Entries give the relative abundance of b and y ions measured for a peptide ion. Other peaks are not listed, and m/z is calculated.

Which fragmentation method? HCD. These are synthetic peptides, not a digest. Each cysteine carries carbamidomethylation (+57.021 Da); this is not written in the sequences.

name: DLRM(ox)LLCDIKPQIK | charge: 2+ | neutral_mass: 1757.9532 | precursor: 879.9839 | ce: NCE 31
147.113 = 3 (y1+)
260.197 = 9 (y2+)
385.219 = 5 (b3+)
388.255 = 2 (y3+)
485.308 = 100 (y4+)
517.244 = 2 (b8++)
613.403 = 7 (y5+)
645.339 = 3 (b5+)
686.360 = 3 (b11++)
726.487 = 22 (y6+)
750.389 = 7 (b12++)
758.423 = 6 (b6+)
806.931 = 13 (b13++)
822.470 = 42 (y13++)
841.514 = 2 (y7+)
918.454 = 5 (b7+)
1001.545 = 3 (y8+)
1033.480 = 25 (b8+)
1114.629 = 2 (y9+)
1146.565 = 13 (b9+)
1227.713 = 2 (y10+)
1274.660 = 31 (b10+)

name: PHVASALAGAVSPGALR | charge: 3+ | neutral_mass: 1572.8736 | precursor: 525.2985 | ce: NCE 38
175.119 = 36 (y1+)
235.119 = 49 (b2+)
257.161 = 39 (y5++)
334.187 = 11 (b3+)
338.692 = 8 (b7++)
374.211 = 13 (b8++)
402.722 = 6 (b9++)
405.224 = 9 (b4+)
416.262 = 31 (y4+)
513.314 = 100 (y5+)
563.294 = 41 (b6+)
600.346 = 100 (y6+)
676.378 = 36 (b7+)
699.415 = 47 (y7+)
747.415 = 9 (b8+)
770.452 = 11 (y8+)
804.436 = 32 (b9+)
827.473 = 35 (y9+)
875.473 = 28 (b10+)
898.510 = 10 (y10+)

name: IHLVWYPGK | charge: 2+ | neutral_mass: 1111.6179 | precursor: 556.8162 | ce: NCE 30
147.113 = 8 (y1+)
204.134 = 9 (y2+)
251.150 = 99 (b2+)
301.187 = 100 (y3+)
364.234 = 38 (b3+)
463.303 = 8 (b4+)
464.250 = 20 (y4+)
500.274 = 92 (y8++)
649.382 = 8 (b5+)
650.330 = 16 (y5+)
749.398 = 36 (y6+)
812.445 = 18 (b6+)
862.482 = 78 (y7+)
909.498 = 1 (b7+)
999.541 = 3 (y8+)

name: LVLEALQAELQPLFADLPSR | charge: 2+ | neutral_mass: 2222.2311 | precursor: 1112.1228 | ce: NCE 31
175.119 = 11 (y1+)
213.160 = 37 (b2+)
262.151 = 3 (y2+)
326.244 = 15 (b3+)
359.204 = 54 (y3+)
455.286 = 12 (b4+)
472.288 = 95 (y4+)
526.324 = 41 (b5+)
587.315 = 13 (y5+)
639.408 = 16 (b6+)
658.352 = 26 (y6+)
767.466 = 9 (b7+)
805.420 = 14 (y7+)
838.503 = 12 (b8+)
918.504 = 1 (y8+)
967.546 = 7 (b9+)
1015.557 = 100 (y9+)
1080.630 = 3 (b10+)
1143.616 = 24 (y10+)
1256.700 = 22 (y11+)
1385.742 = 20 (y12+)
1456.779 = 19 (y13+)
1584.838 = 9 (y14+)
1697.922 = 3 (y15+)